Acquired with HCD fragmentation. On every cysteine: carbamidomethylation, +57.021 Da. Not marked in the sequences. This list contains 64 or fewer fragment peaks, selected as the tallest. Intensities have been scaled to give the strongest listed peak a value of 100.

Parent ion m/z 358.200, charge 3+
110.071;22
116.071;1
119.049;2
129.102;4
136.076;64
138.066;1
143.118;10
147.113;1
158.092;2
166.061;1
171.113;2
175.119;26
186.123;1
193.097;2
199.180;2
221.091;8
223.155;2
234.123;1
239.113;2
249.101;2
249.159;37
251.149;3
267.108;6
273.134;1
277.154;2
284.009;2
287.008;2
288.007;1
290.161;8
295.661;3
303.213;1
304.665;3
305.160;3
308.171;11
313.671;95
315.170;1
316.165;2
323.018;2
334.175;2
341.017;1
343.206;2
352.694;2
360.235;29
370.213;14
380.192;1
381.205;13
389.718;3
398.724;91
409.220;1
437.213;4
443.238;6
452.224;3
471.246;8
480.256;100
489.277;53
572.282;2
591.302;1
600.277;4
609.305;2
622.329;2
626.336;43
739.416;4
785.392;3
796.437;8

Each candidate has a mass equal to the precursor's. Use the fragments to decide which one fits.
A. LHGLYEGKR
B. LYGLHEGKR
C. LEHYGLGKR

Answer: B

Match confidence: 0.99
Ion assignments: 110.071 -> H immonium, 136.076 -> Y immonium, 143.118 -> internal GL-CO, 158.092 -> y(1)-NH3+, 171.113 -> internal GL, 175.119 -> y(1)+, 186.123 -> internal GK, 193.097 -> internal YG-CO, 221.091 -> internal YG, 223.155 -> internal LH-CO, 239.113 -> internal HE-CO, 249.159 -> a(2)+, 251.149 -> internal LH, 267.108 -> internal HE, 277.154 -> b(2)+, 303.213 -> y(2)+, 304.665 -> y(5)-H2O++, 305.160 -> y(5)-NH3++, 308.171 -> internal GLH, 313.671 -> y(5)++, 316.165 -> b(3)-H2O+, 334.175 -> b(3)+, 343.206 -> y(3)-NH3+, 360.235 -> y(3)+, 370.213 -> y(6)++, 380.192 -> internal LHE, 389.718 -> y(7)-H2O++, 398.724 -> y(7)++, 437.213 -> internal GLHE, 452.224 -> internal HEGK, 471.246 -> y(8)-H2O++, 480.256 -> y(8)++, 489.277 -> y(4)+, 609.305 -> y(5)-NH3+, 626.336 -> y(5)+, 739.416 -> y(6)+, 796.437 -> y(7)+